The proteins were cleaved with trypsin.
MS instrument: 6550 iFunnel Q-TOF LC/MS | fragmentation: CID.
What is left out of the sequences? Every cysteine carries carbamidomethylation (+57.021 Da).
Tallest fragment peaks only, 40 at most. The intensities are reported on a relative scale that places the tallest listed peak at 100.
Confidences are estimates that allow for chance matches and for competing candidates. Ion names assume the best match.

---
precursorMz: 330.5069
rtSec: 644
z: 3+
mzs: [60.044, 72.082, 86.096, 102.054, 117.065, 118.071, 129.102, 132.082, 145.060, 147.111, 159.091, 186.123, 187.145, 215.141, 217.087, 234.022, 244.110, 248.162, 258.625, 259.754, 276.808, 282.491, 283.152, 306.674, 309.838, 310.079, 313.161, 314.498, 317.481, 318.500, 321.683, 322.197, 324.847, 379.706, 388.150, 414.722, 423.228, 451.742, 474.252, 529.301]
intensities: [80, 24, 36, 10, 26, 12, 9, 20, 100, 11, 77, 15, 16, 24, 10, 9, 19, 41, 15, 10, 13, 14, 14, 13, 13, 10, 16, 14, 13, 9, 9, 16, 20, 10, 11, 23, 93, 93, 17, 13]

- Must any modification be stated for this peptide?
  No reportable modification.

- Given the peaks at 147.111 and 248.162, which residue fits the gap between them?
  Gap 101.051: threonine (T), residue mass 101.048.

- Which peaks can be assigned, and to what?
  147.111,y1 +K
248.162,y2 +T
474.252,y4 +PE
423.228,y7++ +WGK
451.742,y8++ +G
145.060,b2 +SG
129.102,y1-H2O
414.722,y7-NH3++
60.044,a1
117.065,a2
186.123,internal-GK
244.110,internal-GW
102.054,immonium E
159.091,immonium W

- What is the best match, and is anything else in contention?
  SGWGKPETK
Estimated confidence: very high, 98%

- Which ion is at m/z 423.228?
  The ion observed at m/z 423.228 is y7++. It represents the last 7 residues (WGKPETK), charge 2+.

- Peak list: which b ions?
  b2.